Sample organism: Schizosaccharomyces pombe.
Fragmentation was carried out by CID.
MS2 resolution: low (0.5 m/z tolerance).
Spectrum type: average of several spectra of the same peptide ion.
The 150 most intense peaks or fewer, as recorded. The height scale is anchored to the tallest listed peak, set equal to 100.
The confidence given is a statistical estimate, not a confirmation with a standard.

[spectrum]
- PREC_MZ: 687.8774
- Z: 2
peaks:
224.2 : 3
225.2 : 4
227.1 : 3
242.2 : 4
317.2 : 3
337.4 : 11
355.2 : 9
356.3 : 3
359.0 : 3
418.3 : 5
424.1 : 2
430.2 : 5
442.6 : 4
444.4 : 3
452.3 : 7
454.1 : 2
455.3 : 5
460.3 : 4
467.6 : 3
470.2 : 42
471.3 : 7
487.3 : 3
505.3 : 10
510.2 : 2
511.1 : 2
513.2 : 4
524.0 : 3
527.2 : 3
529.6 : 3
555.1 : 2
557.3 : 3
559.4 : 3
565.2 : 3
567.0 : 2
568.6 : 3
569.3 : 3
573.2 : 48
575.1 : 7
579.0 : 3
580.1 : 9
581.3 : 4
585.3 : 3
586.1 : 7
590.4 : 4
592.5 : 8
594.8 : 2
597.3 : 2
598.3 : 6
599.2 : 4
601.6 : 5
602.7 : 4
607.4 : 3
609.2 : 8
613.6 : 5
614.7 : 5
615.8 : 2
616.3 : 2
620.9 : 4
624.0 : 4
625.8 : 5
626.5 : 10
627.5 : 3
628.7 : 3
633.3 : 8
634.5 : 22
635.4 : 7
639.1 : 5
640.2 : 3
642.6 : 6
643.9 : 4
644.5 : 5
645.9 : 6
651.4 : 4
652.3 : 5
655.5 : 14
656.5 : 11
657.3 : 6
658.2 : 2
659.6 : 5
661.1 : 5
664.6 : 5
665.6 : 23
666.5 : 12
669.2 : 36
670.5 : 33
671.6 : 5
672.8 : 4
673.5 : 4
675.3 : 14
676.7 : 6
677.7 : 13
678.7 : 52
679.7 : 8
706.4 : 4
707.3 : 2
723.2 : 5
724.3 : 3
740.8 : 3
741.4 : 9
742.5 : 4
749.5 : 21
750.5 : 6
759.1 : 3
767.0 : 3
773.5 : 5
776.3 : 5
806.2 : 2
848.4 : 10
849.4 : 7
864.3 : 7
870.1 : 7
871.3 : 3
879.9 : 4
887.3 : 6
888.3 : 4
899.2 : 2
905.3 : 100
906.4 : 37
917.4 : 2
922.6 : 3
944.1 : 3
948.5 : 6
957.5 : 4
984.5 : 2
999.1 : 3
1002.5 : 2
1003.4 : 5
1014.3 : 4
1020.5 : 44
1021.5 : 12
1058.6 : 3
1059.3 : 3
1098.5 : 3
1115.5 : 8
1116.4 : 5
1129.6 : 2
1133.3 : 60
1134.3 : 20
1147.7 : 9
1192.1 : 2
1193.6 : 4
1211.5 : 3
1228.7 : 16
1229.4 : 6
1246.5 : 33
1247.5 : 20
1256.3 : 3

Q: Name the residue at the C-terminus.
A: K = lysine.

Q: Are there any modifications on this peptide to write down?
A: No reportable modification.

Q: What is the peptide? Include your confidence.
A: KLIDGVDESTGLK 0.99

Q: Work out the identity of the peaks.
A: 317.2 (y3); 418.3 (y4); 505.3 (y5); 634.5 (y6); 749.5 (y7); 848.4 (y8); 905.3 (y9); 1020.5 (y10); 1133.3 (y11); 1246.5 (y12); 355.2 (b3); 470.2 (b4); 626.5 (b6); 741.4 (b7); 957.5 (b9); 1058.6 (b10); 1115.5 (b11); 1228.7 (b12); 616.3 (y6-18); 1002.5 (y10-18); 224.2 (b2-18); 225.2 (b2-17); 337.4 (b3-18); 452.3 (b4-18); 510.2 (b5-17); 1098.5 (b11-17); 678.7 (precursor-18^2); 356.3 (b3 M+1); 471.3 (b4 M+1); 627.5 (b6 M+1); 635.4 (y6 M+1); 742.5 (b7 M+1); 750.5 (y7 M+1); 906.4 (y9 M+1); 1021.5 (y10 M+1); 1116.4 (b11 M+1); 1134.3 (y11 M+1); 1247.5 (y12 M+1)

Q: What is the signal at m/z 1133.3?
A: m/z 1133.3 is due to y11, that is, the last 11 residues (IDGVDESTGLK), charge 1+.

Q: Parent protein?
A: Farnesyl pyrophosphate synthase (fps1, O14230), residues 319 to 331.

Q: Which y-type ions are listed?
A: y3, y4, y5, y6, y7, y8, y9, y10, y11 and y12.

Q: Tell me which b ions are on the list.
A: b3, b4, b6, b7, b9, b10, b11 and b12.